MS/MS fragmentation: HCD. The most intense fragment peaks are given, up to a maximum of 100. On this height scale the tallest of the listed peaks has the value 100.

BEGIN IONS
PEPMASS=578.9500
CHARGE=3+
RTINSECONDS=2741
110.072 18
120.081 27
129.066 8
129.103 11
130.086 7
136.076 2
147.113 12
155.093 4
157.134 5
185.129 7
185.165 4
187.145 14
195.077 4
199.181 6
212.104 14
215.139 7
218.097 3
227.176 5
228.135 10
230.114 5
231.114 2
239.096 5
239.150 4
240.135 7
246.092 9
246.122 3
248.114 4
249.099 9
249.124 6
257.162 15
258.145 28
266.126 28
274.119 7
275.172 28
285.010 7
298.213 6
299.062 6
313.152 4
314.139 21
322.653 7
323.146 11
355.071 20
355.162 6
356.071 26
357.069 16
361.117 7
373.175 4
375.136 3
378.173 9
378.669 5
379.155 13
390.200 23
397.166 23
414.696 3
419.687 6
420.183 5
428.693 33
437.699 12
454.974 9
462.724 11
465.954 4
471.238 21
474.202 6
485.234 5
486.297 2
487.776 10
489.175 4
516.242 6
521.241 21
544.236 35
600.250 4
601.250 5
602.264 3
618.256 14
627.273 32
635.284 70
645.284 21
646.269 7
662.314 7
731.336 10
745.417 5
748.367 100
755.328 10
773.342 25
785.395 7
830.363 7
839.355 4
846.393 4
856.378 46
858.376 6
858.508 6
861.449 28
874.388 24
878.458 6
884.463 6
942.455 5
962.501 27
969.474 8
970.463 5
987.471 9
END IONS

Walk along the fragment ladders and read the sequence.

Since the precursor at m/z 578.9500 has charge 3+, its neutral mass is 1733.828 Da.

The y ions, taken from the C-terminus, build up from water plus a proton (19.018):
y1 147.113: +128.095 = K
y2 275.172: +128.059 = Q
y3 390.200: +115.028 = D
y4 521.241: +131.041 = M
y5 635.284: +114.043 = N
y6 748.367: +113.083 = L/I
y7 861.449: +113.082 = L/I
y8 962.501: +101.052 = T
Step from the final y ion to the whole peptide (MH+): 772.33 = a gap of unknown composition

b series (read from the N-terminus; start 1.007, a proton):
b2 266.126: +265.119 = a mass that would fit H + Q
b3 397.166: +131.040 = M
b4 544.236: +147.070 = F
b5 645.284: +101.048 = T
b6 773.342: +128.058 = Q
b7 874.388: +101.046 = T
b8 987.471: +113.083 = L/I

Together the steps give [265.119]MFTQTLLNMDQK, with each open stretch written as its mass. Any L could be I.

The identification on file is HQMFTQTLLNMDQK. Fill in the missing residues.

265.119 Da is HQ, whose residues add up to 265.117.
The whole peptide comes to 1733.823 Da, against 1733.828 measured.

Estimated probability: 99%
Peaks accounted for:
imm H 110.072
imm F 120.081
y1-H2O 129.103
y1-NH3 130.086
y1 147.113
internal TL-CO 187.145
internal LL-CO 199.181
internal TQ-H2O 212.104
internal TL 215.139
internal NM-CO 218.097
internal LL 227.176
internal LN 228.135
internal TQ 230.114
internal FT-H2O 231.114
internal NM 246.092
b2-H2O 248.114
b2-NH3 249.099
internal FT 249.124
y2-H2O 257.162
y2-NH3 258.145
b2 266.126
y2 275.172
b5-H2O++ 314.139
b5++ 323.146
internal NMD 361.117
y3-NH3 373.175
internal MDQ 375.136
b6-H2O++ 378.173
b3-H2O 379.155
y3 390.200
b3 397.166
b7-H2O++ 428.693
b7++ 437.699
internal LNMD 474.202
b8-H2O++ 485.234
internal NMDQ 489.175
a4 516.242
y4 521.241
b4 544.236
y5-NH3 618.256
b5-H2O 627.273
y5 635.284
b5 645.284
y6-NH3 731.336
y6 748.367
b6-H2O 755.328
b6 773.342
a7 846.393
b7-H2O 856.378
y7 861.449
b7 874.388
y8 962.501
b8 987.471